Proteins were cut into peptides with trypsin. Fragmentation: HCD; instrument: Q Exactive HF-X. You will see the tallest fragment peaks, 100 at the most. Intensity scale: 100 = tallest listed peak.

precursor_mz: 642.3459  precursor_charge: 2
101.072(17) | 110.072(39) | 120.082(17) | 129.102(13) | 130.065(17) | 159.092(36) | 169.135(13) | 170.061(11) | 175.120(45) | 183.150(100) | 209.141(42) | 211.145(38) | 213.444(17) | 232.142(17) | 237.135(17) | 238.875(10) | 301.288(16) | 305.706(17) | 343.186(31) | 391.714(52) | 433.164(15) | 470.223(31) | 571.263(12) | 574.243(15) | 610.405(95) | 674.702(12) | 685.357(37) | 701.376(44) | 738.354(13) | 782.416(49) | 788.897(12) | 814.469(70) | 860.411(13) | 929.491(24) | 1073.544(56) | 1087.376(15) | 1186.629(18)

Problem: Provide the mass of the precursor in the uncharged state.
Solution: 1282.677 Da, obtained as 2 × (m/z − 1.00728).

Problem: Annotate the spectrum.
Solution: 183.150: a2 | 814.469: y7 | 1073.544: y10 | 175.120: y1 | 701.376: y6 | 211.145: b2 | 470.223: b5 | 929.491: y8 | 1186.629: y11 | 101.072: imm. Q

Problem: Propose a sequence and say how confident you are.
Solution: PLGSDLGPQMLR
Conf.: confident, 99%
Next best: -